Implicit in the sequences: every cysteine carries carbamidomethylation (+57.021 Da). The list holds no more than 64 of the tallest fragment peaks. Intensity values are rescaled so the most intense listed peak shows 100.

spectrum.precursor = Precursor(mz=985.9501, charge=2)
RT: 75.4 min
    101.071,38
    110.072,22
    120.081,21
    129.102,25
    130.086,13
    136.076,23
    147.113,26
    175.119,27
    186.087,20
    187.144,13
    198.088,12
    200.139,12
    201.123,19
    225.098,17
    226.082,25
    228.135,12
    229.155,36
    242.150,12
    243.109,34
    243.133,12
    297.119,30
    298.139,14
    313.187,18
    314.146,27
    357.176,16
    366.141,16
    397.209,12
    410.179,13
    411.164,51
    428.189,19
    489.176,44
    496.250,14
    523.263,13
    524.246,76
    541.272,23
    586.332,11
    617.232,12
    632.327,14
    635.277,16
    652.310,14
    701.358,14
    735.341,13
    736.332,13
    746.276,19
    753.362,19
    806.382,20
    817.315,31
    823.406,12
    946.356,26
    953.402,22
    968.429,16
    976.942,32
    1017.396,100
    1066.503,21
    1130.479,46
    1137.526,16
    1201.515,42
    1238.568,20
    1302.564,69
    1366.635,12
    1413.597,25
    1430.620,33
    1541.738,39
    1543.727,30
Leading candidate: QNANLQTAIAEAEQHGEM(+15.99) [98%]
Cleavages seen: 13 of 17; Organism: Homo sapiens; Measured neutral mass: 1969.886 Da
Matched peaks:
* 101.071 = a1
* 110.072 = immonium H
* 186.087 = internal NA
* 200.139 = internal NL-CO
* 225.098 = b2-H2O
* 226.082 = b2-NH3
* 228.135 = internal NL
* 242.150 = internal LQ
* 243.109 = b2
* 297.119 = b3-NH3
* 314.146 = b3
* 410.179 = b4-H2O
* 411.164 = b4-NH3
* 428.189 = b4
* 489.176 = y4
* 523.263 = b5-H2O
* 524.246 = b5-NH3
* 541.272 = b5
* 617.232 = y5
* 652.310 = b6-NH3
* 746.276 = y6
* 817.315 = y7
* 823.406 = b8-H2O
* 946.356 = y8
* 953.402 = y9-CH4SO
* 976.942 = prec-H2O²⁺
* 1017.396 = y9
* 1130.479 = y10
* 1201.515 = y11
* 1238.568 = y12-CH4SO
* 1302.564 = y12
* 1413.597 = y13-NH3
* 1430.620 = y13

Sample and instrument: Taxon: Homo sapiens. The sample: material: saliva; clinical group: healthy; fraction: 6. Dissociation method: HCD.